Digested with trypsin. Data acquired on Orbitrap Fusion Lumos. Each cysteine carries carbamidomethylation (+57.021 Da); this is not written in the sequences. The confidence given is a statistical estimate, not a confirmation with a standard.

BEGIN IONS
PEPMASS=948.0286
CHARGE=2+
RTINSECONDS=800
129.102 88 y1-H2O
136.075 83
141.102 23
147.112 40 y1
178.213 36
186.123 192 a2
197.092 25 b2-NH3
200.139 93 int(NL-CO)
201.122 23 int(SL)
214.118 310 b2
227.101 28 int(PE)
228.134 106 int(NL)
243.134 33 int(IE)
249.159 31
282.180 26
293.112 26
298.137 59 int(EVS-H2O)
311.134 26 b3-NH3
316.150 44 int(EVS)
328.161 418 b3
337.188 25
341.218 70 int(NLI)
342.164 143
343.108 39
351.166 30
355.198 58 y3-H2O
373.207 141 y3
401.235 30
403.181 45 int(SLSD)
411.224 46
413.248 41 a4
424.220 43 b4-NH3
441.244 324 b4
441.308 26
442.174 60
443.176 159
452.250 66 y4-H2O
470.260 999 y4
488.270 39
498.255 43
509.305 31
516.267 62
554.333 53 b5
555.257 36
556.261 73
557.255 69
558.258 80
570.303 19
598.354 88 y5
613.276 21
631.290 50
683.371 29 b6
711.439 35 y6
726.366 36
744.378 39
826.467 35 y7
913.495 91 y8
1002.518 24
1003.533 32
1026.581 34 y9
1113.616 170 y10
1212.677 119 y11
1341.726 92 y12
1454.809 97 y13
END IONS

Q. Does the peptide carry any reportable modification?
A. The answer is no.

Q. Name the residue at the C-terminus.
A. Lysine [K].

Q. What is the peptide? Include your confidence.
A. NVNLIEVSLSDLKPPEK
How sure: 0.99
Close rivals: none found

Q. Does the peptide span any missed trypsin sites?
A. It has none.